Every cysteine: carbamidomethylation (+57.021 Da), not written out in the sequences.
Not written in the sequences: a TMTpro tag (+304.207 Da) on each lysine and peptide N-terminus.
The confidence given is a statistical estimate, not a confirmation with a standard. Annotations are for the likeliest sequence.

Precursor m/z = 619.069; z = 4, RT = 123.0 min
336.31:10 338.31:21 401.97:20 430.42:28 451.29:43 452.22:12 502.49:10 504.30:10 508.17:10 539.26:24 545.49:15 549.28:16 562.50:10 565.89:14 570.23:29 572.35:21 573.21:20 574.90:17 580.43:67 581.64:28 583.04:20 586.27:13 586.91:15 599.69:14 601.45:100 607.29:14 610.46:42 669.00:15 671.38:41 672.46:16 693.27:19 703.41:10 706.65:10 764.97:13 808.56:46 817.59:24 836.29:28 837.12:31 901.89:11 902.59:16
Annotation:
338.31	y(2)
451.29	y(3)
580.43	y(4)
693.27	y(5)
836.29	y(14)++
901.89	y(15)++
572.35	b(3)
671.38	b(4)
817.59	b(13)++
452.22	y(3) iso1
672.46	b(4) iso1
Top hit: APVVMGSSEDVQEFLEIYR (prob. 0.90)
Formula: C104[13C]7H174N24[15N]2O35S
Calculated monoisotopic mass: 2472.2531 Da
Share of listed intensity explained: 33%
Bonds covered: 8 of 18
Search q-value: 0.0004
Protein's organism: Mus musculus
Neutral mass: 2472.247 Da

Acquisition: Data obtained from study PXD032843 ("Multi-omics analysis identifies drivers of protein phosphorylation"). Material from Mus musculus was analysed. Recorded for this sample: strain: Collaborative Cross strains (mixed in multiplex); material: kidney; treatment: fasted 6 hours; extract: Fe-NTA phosphopeptide enrichment; multiplexed samples: male and female mice of 58 Collaborative Cross strains plus pooled reference. The digest was prepared with trypsin. Tandem mass spectra were obtained by CID. Fragment masses are of low resolution, good to about 0.5 m/z.